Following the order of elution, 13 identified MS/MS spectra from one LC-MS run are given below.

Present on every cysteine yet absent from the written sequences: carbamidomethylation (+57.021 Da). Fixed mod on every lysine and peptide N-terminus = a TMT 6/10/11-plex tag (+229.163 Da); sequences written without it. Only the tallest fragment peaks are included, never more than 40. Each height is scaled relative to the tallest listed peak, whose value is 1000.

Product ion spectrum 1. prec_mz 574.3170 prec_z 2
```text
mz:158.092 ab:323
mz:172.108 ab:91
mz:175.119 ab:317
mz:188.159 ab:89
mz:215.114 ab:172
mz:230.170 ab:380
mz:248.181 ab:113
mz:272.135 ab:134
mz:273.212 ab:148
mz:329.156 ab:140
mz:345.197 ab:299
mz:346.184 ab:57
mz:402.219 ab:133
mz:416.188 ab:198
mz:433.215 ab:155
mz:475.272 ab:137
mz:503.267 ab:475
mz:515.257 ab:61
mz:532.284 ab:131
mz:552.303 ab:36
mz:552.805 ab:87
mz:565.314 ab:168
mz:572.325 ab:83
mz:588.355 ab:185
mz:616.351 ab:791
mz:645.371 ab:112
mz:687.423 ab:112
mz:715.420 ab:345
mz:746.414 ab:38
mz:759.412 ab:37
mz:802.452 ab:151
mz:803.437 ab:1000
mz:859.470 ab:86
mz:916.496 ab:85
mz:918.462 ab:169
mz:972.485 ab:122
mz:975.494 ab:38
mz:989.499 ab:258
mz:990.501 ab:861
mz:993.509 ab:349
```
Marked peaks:
803.437  y9+
616.351  b4+
503.267  b3+
230.170  cleaved tag
715.420  b5+
158.092  y1-NH3+
175.119  y1+
345.197  b1+
416.188  y5-NH3+
588.355  a4+
215.114  y2-NH3+
565.314  p-H2O++
433.215  y5+
802.452  b6+
329.156  y4-NH3+
475.272  a3+
272.135  y3-NH3+
402.219  b2+
532.284  y6+
687.423  a5+
645.371  y7+
859.470  b7+
916.496  b8+
515.257  y6-NH3+
346.184  y4+
746.414  y8+
Possible sequences:
#1 DGTLVSGGGR, near certain, 99%
Stretches of unproven order: none

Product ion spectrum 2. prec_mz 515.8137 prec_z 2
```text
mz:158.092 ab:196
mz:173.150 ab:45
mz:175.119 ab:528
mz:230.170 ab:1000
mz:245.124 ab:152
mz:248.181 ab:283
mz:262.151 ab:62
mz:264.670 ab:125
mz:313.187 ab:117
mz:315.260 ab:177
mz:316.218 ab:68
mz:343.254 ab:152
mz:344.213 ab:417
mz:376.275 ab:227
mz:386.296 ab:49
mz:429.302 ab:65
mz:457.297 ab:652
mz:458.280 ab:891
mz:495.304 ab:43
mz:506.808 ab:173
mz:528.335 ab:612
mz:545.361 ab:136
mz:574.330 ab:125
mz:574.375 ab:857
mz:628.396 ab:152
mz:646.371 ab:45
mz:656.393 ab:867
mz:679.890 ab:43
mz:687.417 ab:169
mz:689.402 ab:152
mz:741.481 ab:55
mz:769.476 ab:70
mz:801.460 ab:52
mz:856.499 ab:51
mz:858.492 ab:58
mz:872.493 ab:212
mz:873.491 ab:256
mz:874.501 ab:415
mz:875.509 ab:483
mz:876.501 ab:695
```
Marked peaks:
230.170  cleaved tag
656.393  b4+
457.297  b2+
528.335  b3+
175.119  y1+
344.213  b1+
158.092  y1-NH3+
506.808  p-H2O++
687.417  y6+
245.124  y2-NH3+
628.396  a4+
574.330  y5+
313.187  int. LAQ
769.476  b5+
316.218  a1+
429.302  a2+
262.151  y2+
741.481  a5+
Possible sequences:
#1 NLAQLSR, near certain, 99%
Stretches of unproven order: none

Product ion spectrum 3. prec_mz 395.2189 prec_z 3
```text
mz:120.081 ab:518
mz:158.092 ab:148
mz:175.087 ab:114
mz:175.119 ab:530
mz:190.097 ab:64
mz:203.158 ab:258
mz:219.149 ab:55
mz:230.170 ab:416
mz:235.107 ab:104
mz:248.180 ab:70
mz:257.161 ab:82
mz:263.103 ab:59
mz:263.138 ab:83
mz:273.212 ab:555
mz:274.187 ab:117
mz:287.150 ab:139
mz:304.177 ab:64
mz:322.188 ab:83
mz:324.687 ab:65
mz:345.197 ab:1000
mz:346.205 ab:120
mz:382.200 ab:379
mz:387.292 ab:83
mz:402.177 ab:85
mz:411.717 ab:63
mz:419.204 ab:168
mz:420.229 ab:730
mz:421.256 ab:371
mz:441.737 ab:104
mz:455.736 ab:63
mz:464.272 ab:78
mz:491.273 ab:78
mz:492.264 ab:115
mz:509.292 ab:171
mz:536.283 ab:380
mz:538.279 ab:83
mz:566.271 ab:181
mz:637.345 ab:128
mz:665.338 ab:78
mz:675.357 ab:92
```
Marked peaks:
345.197  b1+
420.229  y6++
175.119  y1+
120.081  immonium F
230.170  cleaved tag
536.283  y4+
382.200  b4++
421.256  y3+
566.271  int. FRDF
419.204  int. FRD
158.092  y1-NH3+
274.187  y2+
492.264  b2+
235.107  int. DF-CO
675.357  y5-NH3+
257.161  y2-NH3+
464.272  a2+
324.687  b3++
304.177  int. FR
411.717  y6-NH3++
455.736  b5++
263.103  int. DF
Possible sequences:
#1 DFRDFVR, near certain, 99%
Stretches of unproven order: none

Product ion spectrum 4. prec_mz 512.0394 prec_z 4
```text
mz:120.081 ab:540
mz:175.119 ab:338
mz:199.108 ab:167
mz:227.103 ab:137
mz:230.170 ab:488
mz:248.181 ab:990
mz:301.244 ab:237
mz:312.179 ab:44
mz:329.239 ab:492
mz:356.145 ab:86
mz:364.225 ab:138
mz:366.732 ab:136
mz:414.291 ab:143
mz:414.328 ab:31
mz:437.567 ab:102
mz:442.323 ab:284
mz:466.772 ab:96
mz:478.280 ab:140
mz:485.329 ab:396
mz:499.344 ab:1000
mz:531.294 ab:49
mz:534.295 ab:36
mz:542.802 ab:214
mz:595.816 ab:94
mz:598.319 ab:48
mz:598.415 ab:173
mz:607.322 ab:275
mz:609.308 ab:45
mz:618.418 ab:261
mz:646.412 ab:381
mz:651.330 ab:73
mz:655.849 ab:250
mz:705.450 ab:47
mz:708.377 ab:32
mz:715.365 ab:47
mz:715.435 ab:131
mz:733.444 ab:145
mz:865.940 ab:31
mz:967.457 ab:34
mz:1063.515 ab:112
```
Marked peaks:
230.170  cleaved tag
485.329  b3+
598.415  b4+
414.291  b2+
366.732  y4++
715.435  y4-NH3+
466.772  y6++
595.816  y8++
651.330  y9-NH3++
531.294  y7++
715.365  y10-H2O++
Possible sequences:
#1 LAALEQEEAEAREK, near certain, 99%
Stretches of unproven order: L1-A2, E5-Q6, A9-E10, A11-K14

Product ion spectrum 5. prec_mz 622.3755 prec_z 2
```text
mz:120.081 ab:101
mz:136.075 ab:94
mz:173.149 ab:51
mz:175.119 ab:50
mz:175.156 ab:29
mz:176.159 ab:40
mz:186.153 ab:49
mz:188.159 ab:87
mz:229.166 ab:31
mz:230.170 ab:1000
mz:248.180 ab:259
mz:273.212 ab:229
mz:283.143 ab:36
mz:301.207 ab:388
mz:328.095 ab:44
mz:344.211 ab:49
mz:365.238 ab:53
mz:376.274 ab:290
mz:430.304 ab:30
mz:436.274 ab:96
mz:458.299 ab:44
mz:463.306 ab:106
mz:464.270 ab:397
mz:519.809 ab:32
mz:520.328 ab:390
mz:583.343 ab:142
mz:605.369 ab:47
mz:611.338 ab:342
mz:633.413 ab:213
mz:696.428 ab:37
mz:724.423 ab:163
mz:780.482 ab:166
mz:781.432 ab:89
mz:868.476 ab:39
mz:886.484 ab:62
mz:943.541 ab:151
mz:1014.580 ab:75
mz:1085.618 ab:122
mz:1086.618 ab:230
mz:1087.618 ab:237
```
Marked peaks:
230.170  cleaved tag
464.270  b2+
520.328  y3+
301.207  b1+
611.338  b3+
376.274  y1+
273.212  a1+
633.413  y4+
780.482  y5+
724.423  b4+
943.541  y6+
583.343  a3+
463.306  y2+
120.081  immonium F
436.274  a2+
136.075  immonium Y
868.476  b6+
696.428  a4+
Possible sequences:
#1 AYFLGSK, near certain, 99%
Stretches of unproven order: none

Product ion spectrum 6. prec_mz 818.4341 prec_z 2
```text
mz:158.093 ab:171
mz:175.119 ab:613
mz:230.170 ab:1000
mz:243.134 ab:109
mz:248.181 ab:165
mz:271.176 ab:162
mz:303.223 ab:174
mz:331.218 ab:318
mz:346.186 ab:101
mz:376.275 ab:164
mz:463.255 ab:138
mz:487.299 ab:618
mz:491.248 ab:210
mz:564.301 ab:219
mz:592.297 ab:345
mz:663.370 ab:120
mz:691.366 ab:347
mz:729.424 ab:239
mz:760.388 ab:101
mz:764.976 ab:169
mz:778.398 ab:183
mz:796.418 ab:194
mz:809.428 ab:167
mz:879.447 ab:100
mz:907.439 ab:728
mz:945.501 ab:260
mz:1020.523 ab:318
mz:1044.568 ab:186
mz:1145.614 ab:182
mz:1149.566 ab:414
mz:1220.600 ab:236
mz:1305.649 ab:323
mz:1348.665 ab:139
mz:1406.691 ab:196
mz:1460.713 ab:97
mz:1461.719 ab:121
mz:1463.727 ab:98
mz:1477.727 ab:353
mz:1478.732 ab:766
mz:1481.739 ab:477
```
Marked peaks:
230.170  cleaved tag
907.439  b6+
487.299  y4+
175.119  y1+
1149.566  b8+
691.366  b4+
592.297  b3+
1305.649  y11+
331.218  b1+
1020.523  b7+
945.501  y8+
729.424  y6+
1220.600  b9+
564.301  a3+
491.248  b2+
1044.568  y9+
778.398  b5+
1145.614  y10+
303.223  a1+
158.093  y1-NH3+
809.428  p-H2O++
271.176  y2-NH3+
1348.665  b10+
463.255  a2+
663.370  a4+
243.134  int. EL
760.388  b5-H2O+
879.447  a6+
Possible sequences:
#1 TCTVSELEAQLR, near certain, 99%
Stretches of unproven order: none

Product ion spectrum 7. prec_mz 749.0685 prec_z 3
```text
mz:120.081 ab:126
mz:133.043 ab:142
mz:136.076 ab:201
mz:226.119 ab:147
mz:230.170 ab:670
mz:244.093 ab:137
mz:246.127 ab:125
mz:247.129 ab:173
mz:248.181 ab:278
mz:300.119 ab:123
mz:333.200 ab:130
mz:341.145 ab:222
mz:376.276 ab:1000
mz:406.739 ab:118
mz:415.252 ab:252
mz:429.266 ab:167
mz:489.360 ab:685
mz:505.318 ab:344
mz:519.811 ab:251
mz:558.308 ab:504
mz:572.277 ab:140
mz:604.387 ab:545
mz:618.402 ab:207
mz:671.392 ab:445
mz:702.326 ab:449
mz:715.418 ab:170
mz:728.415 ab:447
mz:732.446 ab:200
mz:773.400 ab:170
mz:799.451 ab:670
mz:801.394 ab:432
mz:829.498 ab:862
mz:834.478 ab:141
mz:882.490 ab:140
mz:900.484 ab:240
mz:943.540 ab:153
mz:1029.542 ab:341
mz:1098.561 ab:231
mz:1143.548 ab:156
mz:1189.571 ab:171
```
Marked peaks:
376.276  y1+
829.498  y5+
489.360  y2+
799.451  b6+
230.170  cleaved tag
604.387  y3+
558.308  b3+
728.415  b5+
671.392  b4+
1029.542  b8+
415.252  y5++
519.811  y7-H2O++
341.145  int. PQD
732.446  y4+
1189.571  b9+
715.418  y4-NH3+
429.266  b2+
943.540  y6+
226.119  int. PQ
133.043  immonium C(cam)
882.490  b7-H2O+
244.093  int. QD
406.739  y5-NH3++
Possible sequences:
#1 AQELGATECLNPQDLK, near certain, 99%
Stretches of unproven order: A1-Q2, T7-E8

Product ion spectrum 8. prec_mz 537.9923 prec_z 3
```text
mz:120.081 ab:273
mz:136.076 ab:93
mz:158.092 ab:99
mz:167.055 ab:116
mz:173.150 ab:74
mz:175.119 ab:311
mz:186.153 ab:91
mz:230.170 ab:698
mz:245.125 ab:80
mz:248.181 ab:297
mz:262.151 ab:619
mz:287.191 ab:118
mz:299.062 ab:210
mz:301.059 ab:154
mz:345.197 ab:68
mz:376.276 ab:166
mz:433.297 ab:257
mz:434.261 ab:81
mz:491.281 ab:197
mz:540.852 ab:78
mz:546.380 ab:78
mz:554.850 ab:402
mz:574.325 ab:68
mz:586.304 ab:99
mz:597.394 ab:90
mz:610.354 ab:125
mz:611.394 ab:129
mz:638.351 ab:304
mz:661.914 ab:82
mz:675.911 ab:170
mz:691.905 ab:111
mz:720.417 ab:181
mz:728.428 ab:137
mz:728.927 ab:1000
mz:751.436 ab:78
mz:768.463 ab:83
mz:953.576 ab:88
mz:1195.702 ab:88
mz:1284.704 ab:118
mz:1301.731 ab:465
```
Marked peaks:
230.170  cleaved tag
262.151  y2+
554.850  b6++
175.119  y1+
638.351  b4+
120.081  immonium F
491.281  b3+
675.911  b8++
611.394  b7++
610.354  a4+
287.191  b1+
158.092  y1-NH3+
434.261  b2+
245.125  y2-NH3+
751.436  b5+
Possible sequences:
#1 GFGFIKLESR, near certain, 99%
Stretches of unproven order: none

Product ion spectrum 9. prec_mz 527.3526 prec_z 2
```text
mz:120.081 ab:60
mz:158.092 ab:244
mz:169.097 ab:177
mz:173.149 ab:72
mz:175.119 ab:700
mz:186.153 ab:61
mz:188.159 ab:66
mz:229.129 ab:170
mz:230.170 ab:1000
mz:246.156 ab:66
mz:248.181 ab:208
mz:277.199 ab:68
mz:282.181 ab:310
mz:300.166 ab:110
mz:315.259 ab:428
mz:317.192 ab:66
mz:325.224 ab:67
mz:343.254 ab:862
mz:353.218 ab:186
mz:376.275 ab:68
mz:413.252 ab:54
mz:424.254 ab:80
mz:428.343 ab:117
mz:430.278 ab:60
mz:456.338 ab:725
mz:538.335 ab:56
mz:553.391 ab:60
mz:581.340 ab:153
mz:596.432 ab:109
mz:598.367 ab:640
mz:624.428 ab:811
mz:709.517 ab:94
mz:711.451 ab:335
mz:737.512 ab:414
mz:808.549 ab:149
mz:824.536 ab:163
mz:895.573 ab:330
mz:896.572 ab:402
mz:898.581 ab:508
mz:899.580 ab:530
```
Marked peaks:
230.170  cleaved tag
343.254  b1+
624.428  b4+
456.338  b2+
175.119  y1+
598.367  y6+
315.259  a1+
737.512  b5+
711.451  y7+
282.181  int. LPA
158.092  y1-NH3+
353.218  int. PALA
169.097  int. PA
229.129  y2-NH3+
581.340  y6-NH3+
808.549  b6+
428.343  a2+
300.166  y3-NH3+
596.432  a4+
709.517  a5+
424.254  int. PALAA
317.192  y3+
246.156  y2+
430.278  y4+
553.391  b3+
413.252  y4-NH3+
Possible sequences:
#1 LLPALAAR, near certain, 99%
Stretches of unproven order: none

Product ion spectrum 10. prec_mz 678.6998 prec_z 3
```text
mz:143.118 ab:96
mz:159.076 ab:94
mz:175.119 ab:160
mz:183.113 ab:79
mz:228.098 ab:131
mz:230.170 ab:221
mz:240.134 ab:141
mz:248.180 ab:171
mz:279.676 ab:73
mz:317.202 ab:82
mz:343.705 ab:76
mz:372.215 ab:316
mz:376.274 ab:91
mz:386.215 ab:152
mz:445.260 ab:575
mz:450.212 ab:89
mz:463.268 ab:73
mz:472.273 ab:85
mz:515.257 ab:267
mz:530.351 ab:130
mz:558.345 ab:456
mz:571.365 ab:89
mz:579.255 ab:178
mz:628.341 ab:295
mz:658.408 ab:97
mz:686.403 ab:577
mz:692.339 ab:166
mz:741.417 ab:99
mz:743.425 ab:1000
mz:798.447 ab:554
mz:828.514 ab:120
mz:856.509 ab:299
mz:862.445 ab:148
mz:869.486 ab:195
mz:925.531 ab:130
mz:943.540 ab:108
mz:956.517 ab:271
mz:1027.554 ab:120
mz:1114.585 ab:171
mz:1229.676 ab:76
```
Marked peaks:
743.425  b5+
686.403  b4+
445.260  b2+
798.447  y7-CH4SO+
558.345  b3+
856.509  b6+
628.341  y5-CH4SO+
956.517  y9-CH4SO+
515.257  y4-CH4SO+
230.170  cleaved tag
869.486  y8-CH4SO+
579.255  y4+
1114.585  y11-CH4SO+
692.339  y5+
175.119  y1+
386.215  y3-CH4SO+
862.445  y7+
925.531  b7-H2O+
530.351  a3+
1027.554  y10-CH4SO+
828.514  a6+
943.540  b7+
658.408  a4+
159.076  int. SA
450.212  y3+
317.202  b1+
1229.676  b11+
Possible sequences:
#1 SQLQGLSASAGLLEQM[Oxidation]R, near certain, 99%
Stretches of unproven order: A8-A10, Q15-M16

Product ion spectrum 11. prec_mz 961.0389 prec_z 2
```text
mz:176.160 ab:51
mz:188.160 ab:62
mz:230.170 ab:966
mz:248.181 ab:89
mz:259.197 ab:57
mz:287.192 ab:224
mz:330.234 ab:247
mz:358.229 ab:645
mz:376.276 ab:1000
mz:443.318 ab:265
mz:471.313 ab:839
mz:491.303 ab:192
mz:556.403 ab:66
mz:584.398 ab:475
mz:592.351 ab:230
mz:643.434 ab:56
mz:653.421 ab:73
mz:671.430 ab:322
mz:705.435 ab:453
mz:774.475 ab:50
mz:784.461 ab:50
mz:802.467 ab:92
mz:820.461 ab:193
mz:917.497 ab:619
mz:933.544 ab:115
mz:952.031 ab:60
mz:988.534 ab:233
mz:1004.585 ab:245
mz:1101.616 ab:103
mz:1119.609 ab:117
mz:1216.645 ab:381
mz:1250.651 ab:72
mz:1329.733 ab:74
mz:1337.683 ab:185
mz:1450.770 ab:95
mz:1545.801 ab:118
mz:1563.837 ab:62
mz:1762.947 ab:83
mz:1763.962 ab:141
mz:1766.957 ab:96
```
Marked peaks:
376.276  y1+
230.170  cleaved tag
471.313  b3+
358.229  b2+
917.497  b7+
584.398  b4+
705.435  y4+
1216.645  b10+
671.430  b5+
443.318  a3+
330.234  a2+
1004.585  y7+
988.534  b8+
592.351  y3+
287.192  b1+
820.461  y5+
491.303  y2+
1337.683  y10+
1545.801  b13+
1119.609  y8+
933.544  y6+
1101.616  b9+
1450.770  y11+
802.467  b6+
1329.733  b11+
653.421  b5-H2O+
1250.651  y9+
556.403  a4+
952.031  p-H2O++
259.197  a1+
643.434  a5+
784.461  b6-H2O+
774.475  a6+
Possible sequences:
#1 GALLSMDALDLTDK, near certain, 99%
Stretches of unproven order: none

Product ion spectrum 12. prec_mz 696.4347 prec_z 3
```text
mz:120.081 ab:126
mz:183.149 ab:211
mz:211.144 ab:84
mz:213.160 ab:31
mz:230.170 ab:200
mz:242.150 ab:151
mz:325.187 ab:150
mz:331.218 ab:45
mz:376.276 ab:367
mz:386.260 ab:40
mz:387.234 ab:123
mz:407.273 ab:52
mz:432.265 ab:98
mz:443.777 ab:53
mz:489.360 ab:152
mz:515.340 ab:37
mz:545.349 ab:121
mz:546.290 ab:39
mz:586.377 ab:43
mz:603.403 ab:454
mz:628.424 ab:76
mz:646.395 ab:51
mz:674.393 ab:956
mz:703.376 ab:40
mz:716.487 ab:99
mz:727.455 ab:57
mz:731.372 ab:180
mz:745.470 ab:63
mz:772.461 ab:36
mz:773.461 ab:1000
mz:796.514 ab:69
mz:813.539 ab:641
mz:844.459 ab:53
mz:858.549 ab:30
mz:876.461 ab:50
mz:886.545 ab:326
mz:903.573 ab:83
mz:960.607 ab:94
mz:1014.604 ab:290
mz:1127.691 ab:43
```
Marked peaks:
773.461  b5+
674.393  b4+
813.539  y5+
603.403  y3+
376.276  y1+
886.545  b6+
1014.604  b7+
183.149  int. PI-CO
230.170  cleaved tag
489.360  y2+
242.150  int. LQ
325.187  int. PIN
120.081  immonium F
545.349  b3+
716.487  y4+
432.265  b2+
960.607  y6+
211.144  int. PI
796.514  y5-NH3+
745.470  a5+
407.273  y5++
646.395  a4+
331.218  b1+
586.377  y3-NH3+
1127.691  b8+
213.160  int. VL
858.549  a6+
Possible sequences:
#1 TTLEVLQLFPINIK, near certain, 99%
Stretches of unproven order: none

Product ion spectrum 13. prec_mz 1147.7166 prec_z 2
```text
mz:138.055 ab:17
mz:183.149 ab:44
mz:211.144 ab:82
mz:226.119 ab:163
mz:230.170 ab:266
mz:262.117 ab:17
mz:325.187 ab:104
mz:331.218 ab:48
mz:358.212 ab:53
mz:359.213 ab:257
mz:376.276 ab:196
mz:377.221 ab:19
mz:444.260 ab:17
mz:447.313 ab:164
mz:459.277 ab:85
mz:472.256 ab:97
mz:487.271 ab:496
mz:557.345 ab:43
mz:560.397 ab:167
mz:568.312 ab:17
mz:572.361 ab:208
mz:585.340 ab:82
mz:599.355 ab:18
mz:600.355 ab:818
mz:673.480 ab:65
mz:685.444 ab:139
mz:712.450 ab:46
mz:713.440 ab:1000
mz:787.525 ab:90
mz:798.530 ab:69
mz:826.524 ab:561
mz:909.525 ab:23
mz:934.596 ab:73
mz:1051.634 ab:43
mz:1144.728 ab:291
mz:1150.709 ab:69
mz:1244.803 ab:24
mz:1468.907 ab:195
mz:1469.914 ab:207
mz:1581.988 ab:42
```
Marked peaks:
713.440  b4+
600.355  b3+
826.524  b5+
487.271  b2+
1144.728  y8+
230.170  cleaved tag
359.213  b1+
572.361  a3+
1469.914  y11+ iso1
376.276  y1+
1468.907  y11+
560.397  y3+
447.313  y2+
226.119  int. PQ
685.444  a4+
325.187  int. PQV
472.256  int. PLFN
787.525  y5+
459.277  a2+
585.340  int. PLFNI
211.144  int. IP
934.596  y6+
1150.709  b8+
798.530  a5+
673.480  y4+
358.212  int. PLF
331.218  a1+
183.149  int. IP-CO
1051.634  b7+
1581.988  y12+
262.117  int. FN
Possible sequences:
#1 EQLIIPQVPLFNILAK, near certain, 99%
Stretches of unproven order: P6-Q7, P9-L10

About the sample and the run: Sample from Homo sapiens. Conditions of this sample: material: lung tissue; clinical group: never-smoker lung adenocarcinoma without EGFR or ALK alteration; extract: tryptic peptides, high-pH reversed-phase fraction, global proteome; fraction: 4. The protease here was trypsin. For these measurements the instrument was Q Exactive and fragmentation was done by HCD.